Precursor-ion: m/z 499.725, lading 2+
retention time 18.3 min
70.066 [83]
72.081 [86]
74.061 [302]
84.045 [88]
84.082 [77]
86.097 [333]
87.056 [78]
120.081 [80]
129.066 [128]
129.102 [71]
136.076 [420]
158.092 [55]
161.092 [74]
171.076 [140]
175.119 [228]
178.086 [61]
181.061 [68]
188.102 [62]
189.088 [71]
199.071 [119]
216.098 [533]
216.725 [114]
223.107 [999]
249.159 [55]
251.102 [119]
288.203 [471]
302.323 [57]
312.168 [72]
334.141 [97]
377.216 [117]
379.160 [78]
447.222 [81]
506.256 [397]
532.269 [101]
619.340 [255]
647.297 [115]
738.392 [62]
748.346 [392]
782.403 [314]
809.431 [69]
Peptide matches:
1. SYTDEDLR: confident
Monoisotopic mass: 997.4353 Da
Intensity explained: 52%
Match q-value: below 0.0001
Order not fixed by the main ion series: S1-Y2, E5-D6
Peaks accounted for: 175.12 -> y1; 288.20 -> y2; 532.27 -> y4; 647.30 -> y5; 748.35 -> y6; 251.10 -> b2; 158.09 -> y1-17; 334.14 -> b3-18; 223.11 -> a2; 74.06 -> imm(T); 84.05 -> imm(E-18); 86.10 -> imm(L/I); 136.08 -> imm(Y)

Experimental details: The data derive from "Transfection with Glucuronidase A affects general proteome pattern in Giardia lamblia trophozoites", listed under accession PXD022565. The sample was prepared from Giardia duodenalis assemblage B. Recorded for this sample: strain: WBC6; material: trophozoites; genotype: wild type (untransfected); medium: modified TYI-S-33. Enzyme: trypsin. Acquisition: HCD on Q Exactive HF.